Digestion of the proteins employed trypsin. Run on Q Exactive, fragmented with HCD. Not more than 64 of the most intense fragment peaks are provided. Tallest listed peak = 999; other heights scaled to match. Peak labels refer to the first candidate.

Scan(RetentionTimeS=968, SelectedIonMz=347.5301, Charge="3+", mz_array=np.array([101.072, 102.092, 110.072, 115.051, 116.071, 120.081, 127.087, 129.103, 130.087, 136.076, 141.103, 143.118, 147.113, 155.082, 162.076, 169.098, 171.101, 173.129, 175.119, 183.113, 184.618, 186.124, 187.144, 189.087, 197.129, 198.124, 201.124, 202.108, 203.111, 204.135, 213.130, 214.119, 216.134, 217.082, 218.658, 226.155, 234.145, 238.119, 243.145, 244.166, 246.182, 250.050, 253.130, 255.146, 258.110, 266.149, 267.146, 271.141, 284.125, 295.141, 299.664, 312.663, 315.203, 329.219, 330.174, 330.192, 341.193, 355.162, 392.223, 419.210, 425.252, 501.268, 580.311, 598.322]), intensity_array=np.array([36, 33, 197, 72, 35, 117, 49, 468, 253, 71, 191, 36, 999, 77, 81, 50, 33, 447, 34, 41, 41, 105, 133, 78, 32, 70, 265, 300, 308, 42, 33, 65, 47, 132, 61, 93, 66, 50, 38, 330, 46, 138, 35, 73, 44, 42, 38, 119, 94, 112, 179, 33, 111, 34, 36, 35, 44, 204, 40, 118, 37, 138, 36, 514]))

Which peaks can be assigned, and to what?
y1: 147.113
y2: 244.166
y3: 315.203
y5: 501.268
y6: 598.322
y6^2: 299.664
b2: 201.124
y1-H2O: 129.103
y1-NH3: 130.087
y2-H2O: 226.155
b2-H2O: 183.113
b3-H2O: 425.252
b3-H2O^2: 213.130
b5-NH3: 580.311
a2: 173.129
internal PG-CO: 127.087
internal AP-CO: 141.103
internal PG: 155.082
internal AP: 169.098
internal GEA: 258.110
internal PGE: 284.125
internal PGEA: 355.162

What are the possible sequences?
ISK[GG]PGEAPK, almost certain

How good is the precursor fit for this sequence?
With a calculated m/z of 347.5293, the error comes to +2.2 ppm.